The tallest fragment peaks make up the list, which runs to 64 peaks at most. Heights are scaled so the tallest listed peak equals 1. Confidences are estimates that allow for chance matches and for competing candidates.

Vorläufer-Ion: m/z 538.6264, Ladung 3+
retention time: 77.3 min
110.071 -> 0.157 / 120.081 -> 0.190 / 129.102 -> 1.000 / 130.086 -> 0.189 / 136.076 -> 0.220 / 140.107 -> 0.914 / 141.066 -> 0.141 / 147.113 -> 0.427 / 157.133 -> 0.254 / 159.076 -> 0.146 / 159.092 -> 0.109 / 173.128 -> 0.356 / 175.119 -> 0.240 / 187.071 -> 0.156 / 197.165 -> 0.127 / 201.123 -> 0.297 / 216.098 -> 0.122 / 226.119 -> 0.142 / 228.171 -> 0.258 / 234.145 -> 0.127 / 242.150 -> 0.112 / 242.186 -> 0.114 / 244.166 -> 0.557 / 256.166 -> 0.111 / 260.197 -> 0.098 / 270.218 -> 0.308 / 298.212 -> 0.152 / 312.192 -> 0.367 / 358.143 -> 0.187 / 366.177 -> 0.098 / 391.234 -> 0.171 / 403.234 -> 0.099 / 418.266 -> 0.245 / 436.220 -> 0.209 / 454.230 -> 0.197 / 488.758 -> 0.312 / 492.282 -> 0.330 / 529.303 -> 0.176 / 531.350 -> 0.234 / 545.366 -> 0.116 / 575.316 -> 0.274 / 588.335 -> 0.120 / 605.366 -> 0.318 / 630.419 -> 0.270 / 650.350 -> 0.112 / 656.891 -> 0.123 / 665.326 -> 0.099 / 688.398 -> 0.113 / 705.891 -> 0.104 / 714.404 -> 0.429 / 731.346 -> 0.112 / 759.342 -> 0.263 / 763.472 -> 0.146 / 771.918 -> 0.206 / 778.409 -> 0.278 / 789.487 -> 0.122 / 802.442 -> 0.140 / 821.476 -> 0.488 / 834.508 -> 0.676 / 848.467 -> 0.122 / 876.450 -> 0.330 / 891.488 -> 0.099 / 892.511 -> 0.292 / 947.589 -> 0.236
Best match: ADDGRPFPQVIK[Propionyl]SK 0.90
Chemical formula: C72H116N20O22 | Calculated mass: 1612.8573 Da | Precursor error: +0.0 ppm | Intensity explained: 30% | Backbone bonds with an ion: 9 of 13 | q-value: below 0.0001 | Protein's organism: Homo sapiens | Order taken from the database: G4-F7, P8-Q9
Fragment annotation:
147.113  y1
234.145  y2
418.266  y3
531.350  y4
630.419  y5
656.891  y11++
714.404  y12++
771.918  y13++
187.071  b2
759.342  b7
129.102  y1-H2O
130.086  y1-NH3
201.123  y3-NH3++
705.891  y12-NH3++
159.076  a2
731.346  a7
120.081  imm F

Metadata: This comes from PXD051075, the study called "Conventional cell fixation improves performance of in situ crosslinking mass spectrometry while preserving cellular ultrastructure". The study's record names Escherichia coli and Homo sapiens. The peptides come from proteins digested with trypsin. The fragmentation method was HCD, and the measurements were made on Orbitrap Eclipse.